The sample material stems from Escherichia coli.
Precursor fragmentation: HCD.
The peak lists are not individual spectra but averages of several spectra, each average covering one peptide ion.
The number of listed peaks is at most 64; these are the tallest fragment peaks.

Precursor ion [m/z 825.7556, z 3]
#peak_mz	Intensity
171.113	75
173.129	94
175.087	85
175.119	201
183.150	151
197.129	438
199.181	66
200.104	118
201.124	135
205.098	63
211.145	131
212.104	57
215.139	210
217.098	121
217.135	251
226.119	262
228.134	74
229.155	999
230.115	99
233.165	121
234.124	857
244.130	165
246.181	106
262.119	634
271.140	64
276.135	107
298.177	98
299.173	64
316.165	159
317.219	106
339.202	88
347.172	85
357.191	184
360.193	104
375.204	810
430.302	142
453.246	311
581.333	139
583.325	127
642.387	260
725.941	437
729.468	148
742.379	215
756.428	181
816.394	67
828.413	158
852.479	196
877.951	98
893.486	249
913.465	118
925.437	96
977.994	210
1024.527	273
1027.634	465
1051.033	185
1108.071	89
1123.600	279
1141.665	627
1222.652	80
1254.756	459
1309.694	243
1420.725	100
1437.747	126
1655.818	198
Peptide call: NFLFGAAVSMQSVVMHNPDLAVK
Probability: 99%
Elemental formula: C111H175N29O31S2 | Calculated monoisotopic mass: 2474.2450 Da | Bonds covered: 16 of 22
Peak assignments:
- 246.181: y2
- 317.219: y3
- 430.302: y4
- 642.387: y6
- 756.428: y7
- 893.486: y8
- 1024.527: y9
- 1123.600: y10
- 1222.652: y11
- 1309.694: y12
- 1437.747: y13
- 1655.818: y15
- 828.413: y15(2+)
- 877.951: y16(2+)
- 913.465: y17(2+)
- 1051.033: y20(2+)
- 262.119: b2
- 375.204: b3
- 229.155: y2-NH3
- 1420.725: y13-NH3
- 357.191: b3-H2O
- 234.124: a2
- 171.113: AV internal
- 200.104: GAA internal
- 205.098: FG internal
- 212.104: NP internal
- 276.135: FGA internal
- 299.173: GAAV internal
- 347.172: FGAA internal